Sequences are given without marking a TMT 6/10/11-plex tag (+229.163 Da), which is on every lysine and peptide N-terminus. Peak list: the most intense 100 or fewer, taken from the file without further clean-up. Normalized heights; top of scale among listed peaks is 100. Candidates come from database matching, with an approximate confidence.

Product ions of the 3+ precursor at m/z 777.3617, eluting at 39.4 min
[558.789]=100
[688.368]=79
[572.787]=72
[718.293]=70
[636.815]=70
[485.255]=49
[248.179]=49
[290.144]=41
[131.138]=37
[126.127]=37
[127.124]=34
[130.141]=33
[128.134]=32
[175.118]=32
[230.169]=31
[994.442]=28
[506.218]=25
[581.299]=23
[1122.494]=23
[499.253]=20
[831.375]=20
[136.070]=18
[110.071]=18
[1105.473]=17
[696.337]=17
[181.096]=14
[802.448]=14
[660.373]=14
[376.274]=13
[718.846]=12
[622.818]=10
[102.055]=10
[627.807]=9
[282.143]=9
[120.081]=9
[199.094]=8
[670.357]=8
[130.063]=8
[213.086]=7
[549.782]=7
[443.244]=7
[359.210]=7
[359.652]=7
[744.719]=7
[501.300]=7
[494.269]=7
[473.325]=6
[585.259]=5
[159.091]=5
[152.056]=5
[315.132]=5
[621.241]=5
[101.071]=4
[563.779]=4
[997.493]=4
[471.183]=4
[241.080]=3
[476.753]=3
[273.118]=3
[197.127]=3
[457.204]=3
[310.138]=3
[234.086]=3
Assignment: ELSEPM(ox)EFQYLPDTDDR
Confidence: 0.99
Mods: oxidation on M6
Theoretical neutral mass: 2329.0623 Da
Matched intensity: 49%
Protein match: Transcription factor p65 (RELA, Q04206)
Position in protein: 279-295
Order not shown by the fragments: L2-E4, P5-F8, T14-D15
Fragment matches: Q immonium at 101.071 | E immonium at 102.055 | F immonium at 120.081 | tag reporter at 126.127 | tag reporter at 127.124 | tag reporter at 128.134 | tag reporter at 130.141 | tag reporter at 131.138 | y1 at 175.118 | intact tag at 230.169 | y2-NH3 at 273.118 | y2 at 290.144 | b1 at 359.210 | y6++ at 359.652 | y4 at 506.218 | y5 at 621.241 | a4 at 660.373 | b4-H2O at 670.357 | b4 at 688.368 | y6 at 718.293 | y7 at 831.375 | y8 at 994.442 | b7-CH4SO at 997.493 | y9-NH3 at 1105.473 | y9 at 1122.494

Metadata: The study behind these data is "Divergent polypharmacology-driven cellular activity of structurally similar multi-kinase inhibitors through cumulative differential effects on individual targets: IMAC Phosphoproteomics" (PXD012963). The sample analysed here came from Homo sapiens. The sample: strain: NCI-H1155; material: cells; health: lung cancer cell line; dose: 1 µM; time: 3 h; extract: IMAC phosphopeptide enrichment; tmt channels: DMSO vehicle, foretinib, cabozantinib (duplicates each). Proteolysis: trypsin. The instrument was Q Exactive.